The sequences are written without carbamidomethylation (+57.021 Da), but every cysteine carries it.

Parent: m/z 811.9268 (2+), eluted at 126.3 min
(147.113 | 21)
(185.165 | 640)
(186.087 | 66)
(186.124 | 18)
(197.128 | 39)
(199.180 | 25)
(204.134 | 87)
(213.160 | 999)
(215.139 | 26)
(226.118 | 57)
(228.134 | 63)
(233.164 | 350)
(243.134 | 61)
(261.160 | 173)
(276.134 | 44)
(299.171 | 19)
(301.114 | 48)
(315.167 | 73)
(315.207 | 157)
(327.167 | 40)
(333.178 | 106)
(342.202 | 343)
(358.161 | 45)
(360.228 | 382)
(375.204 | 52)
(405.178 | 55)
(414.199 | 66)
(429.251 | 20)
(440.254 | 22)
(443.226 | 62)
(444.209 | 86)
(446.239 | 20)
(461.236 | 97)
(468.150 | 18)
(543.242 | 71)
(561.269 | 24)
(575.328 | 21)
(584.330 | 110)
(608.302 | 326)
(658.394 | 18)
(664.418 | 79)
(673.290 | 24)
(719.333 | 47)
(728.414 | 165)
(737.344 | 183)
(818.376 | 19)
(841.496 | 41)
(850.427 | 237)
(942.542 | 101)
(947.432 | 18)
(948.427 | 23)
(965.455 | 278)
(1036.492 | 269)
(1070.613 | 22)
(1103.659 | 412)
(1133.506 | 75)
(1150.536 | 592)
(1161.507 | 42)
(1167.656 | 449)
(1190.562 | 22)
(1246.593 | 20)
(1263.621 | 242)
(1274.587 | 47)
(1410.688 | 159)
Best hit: VLFINADLEFQEGK
ID confidence: 0.99
Competing matches: none
Mass error: +2.4 ppm | Explained intensity: 72% | Backbone bonds with an ion: 12 of 13 | Source protein: site-specific DNA-methyltransferase (adenine-specific) (hsdM, Q6MH61)
Explained peaks: y1 147.113, a2 185.165, internal NA 186.087, y2-H2O 186.124, y2 204.134, b2 213.160, internal LE-CO 215.139, internal IN 228.134, internal LF-CO 233.164, internal LE 243.134, internal LF 261.160, internal FQ 276.134, internal INA 299.171, internal NAD 301.114, y3-H2O 315.167, y3 333.178, internal DLE 358.161, b3 360.228, internal FIN 375.204, internal EFQ 405.178, internal INAD 414.199, y4-H2O 443.226, y4-NH3 444.209, internal FINA 446.239, y4 461.236, y5 608.302, b6 658.394, y6-H2O 719.333, y6 737.344, y7 850.427, y8-NH3 948.427, y8 965.455, y9 1036.492, y10-NH3 1133.506, y10 1150.536, y11-NH3 1246.593, y11 1263.621, y12 1410.688
Probably mixed in: VLEIPQTLPM[+15.9949]LPVR, charge 2, m/z 811.47; its peaks: b3 342.202, y6 728.414, y7 841.496, y8 942.542, y10 1167.656

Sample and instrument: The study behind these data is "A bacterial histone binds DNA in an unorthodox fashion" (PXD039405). Recorded for this sample: organism: Bdellovibrio bacteriovorus; material: cells; extract: whole cell extract; method: Q Exactive, HCD, 120 min gradient. The digestion used trypsin. Fragment ions were generated by HCD.